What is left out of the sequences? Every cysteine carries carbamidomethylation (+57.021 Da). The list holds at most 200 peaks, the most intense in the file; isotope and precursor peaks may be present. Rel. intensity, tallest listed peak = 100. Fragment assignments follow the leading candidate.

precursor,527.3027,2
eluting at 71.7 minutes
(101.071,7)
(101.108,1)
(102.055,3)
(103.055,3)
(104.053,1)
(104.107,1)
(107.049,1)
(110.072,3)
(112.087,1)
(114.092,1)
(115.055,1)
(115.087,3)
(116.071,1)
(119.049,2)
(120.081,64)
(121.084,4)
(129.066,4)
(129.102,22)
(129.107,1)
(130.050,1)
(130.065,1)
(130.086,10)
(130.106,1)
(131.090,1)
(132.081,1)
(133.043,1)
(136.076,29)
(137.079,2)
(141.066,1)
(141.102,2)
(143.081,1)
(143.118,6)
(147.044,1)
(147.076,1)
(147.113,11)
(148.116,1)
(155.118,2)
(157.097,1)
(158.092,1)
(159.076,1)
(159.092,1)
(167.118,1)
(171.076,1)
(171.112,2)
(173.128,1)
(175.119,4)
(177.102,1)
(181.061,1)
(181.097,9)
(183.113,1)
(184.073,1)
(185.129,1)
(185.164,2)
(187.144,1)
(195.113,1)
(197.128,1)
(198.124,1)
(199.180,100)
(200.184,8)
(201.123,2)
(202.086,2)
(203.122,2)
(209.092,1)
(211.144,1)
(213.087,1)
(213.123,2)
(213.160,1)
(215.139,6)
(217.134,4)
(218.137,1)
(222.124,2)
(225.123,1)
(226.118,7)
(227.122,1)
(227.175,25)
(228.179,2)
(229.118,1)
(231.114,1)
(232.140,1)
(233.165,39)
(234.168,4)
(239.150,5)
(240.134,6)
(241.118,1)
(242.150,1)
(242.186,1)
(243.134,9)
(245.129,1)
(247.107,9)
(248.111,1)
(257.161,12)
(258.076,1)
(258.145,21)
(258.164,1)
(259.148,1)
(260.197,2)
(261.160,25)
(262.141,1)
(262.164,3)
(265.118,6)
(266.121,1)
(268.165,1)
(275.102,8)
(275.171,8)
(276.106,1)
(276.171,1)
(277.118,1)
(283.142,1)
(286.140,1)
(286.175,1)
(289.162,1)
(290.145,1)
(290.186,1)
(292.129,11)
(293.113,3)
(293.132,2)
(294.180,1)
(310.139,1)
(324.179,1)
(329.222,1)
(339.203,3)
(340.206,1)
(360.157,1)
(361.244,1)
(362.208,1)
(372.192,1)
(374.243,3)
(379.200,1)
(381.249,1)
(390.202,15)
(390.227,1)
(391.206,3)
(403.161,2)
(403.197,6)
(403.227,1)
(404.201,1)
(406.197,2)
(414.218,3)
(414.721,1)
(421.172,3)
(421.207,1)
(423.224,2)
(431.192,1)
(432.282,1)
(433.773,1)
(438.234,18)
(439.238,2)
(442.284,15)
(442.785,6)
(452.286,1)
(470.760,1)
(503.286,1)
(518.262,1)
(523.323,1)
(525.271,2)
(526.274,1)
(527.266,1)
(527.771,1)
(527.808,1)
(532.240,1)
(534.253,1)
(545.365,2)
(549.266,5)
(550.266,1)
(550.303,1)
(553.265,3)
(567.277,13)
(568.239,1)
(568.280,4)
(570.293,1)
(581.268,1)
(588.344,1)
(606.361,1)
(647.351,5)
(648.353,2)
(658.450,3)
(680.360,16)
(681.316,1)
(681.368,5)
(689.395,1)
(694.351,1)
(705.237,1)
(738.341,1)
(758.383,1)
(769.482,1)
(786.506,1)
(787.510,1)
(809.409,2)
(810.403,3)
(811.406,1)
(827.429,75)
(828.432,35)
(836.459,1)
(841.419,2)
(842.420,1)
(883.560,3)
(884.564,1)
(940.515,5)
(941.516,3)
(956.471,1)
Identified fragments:
147.113 y1
275.171 y2
438.234 y3
567.277 y4
680.360 y5
827.429 y6
414.218 y6^2
940.515 y7
470.760 y7^2
227.175 b2
374.243 b3
129.102 y1-H2O
130.086 y1-NH3
257.161 y2-H2O
258.145 y2-NH3
421.207 y3-NH3
549.266 y4-H2O
810.403 y6-NH3
199.180 a2
215.139 int. LE-CO
225.123 int. LE-H2O
233.165 int. IF-CO
243.134 int. LE
261.160 int. IF
265.118 int. EY-CO
275.102 int. EY-H2O
292.129 int. YQ
293.113 int. EY
372.192 int. FLE-H2O
390.202 int. FLE
403.161 int. EYQ-H2O
406.197 int. LEY
421.172 int. EYQ
503.286 int. IFLE
534.253 int. LEYQ
553.265 int. FLEY
101.071 immonium Q
101.108 immonium K
102.055 immonium E
120.081 immonium F
136.076 immonium Y
121.084 immonium F M+1
131.090 y1-NH3 M+1
137.079 immonium Y M+1
148.116 y1 M+1
200.184 a2 M+1
228.179 b2 M+1
234.168 int. IF-CO M+1
258.164 y2-H2O M+1
259.148 y2-NH3 M+1
262.164 int. IF M+1
266.121 int. EY-CO M+1
276.106 int. EY-H2O M+1
276.171 y2 M+1
293.132 int. YQ M+1
391.206 int. FLE M+1
414.721 y6^2 M+1
439.238 y3 M+1
550.266 y4-H2O M+1
568.280 y4 M+1
681.368 y5 M+1
811.406 y6-NH3 M+1
828.432 y6 M+1
941.516 y7 M+1
Putative peptide: LIFLEYQK - 99%
Chemical formula: C52H80N10O13
Monoisotopic mass: 1052.5906 Da
Mass error: +0.2 ppm
Share of listed intensity explained: 75%
Source protein: Annexin (Bma-nex-2, A0A4E9FUF6)
Organism: Brugia malayi

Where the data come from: Sample organism: Brugia malayi. Experimental condition: material: microfilariae; time: microfilariae; treatment: PNGase F deglycosylation in 18O water; extract: total tryptic peptides (no enrichment). Protease used: trypsin. The mass spectrometer used was Q Exactive, with HCD as the fragmentation method.